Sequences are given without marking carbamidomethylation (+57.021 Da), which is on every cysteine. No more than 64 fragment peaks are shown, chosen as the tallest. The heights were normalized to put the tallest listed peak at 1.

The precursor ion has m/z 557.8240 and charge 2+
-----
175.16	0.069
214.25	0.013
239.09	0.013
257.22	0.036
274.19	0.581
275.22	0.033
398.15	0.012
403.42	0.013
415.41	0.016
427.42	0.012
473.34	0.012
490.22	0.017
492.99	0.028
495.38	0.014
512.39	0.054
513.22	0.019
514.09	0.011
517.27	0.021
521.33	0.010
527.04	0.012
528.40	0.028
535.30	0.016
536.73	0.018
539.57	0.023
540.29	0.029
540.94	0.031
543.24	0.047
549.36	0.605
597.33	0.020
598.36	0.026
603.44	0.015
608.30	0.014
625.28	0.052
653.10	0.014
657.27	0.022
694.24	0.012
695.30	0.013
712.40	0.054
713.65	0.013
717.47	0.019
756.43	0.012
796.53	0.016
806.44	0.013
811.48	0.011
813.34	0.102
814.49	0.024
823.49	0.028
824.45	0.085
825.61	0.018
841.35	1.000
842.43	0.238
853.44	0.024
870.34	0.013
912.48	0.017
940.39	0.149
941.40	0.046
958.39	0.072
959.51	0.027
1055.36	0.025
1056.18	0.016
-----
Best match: RGALNLSEVR (0.99)
Backbone bonds with an ion: 6 of 9; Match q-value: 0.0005; Measured neutral mass: 1113.633 Da
Peak identities:
mz,ion
175.16,y(1)
274.19,y(2)
958.39,y(9)
512.39,b(5)
625.28,b(6)
712.40,b(7)
841.35,b(8)
940.39,b(9)
823.49,b(8)-H2O
824.45,b(8)-NH3
597.33,a(6)
813.34,y(7)-NH3 or a(8)
513.22,b(5) isotope
825.61,b(8)-NH3 isotope
842.43,b(8) isotope
959.51,y(9) isotope

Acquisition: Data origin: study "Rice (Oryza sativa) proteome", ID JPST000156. The biological material was derived from Oryza sativa. Conditions of this sample: material: undifferentiated cultured cells; extract: tryptic digest; fraction: IEF fraction 5. Digestion: trypsin. The measurements were made on LTQ Orbitrap. Fragment masses are of low resolution, good to about 0.5 m/z.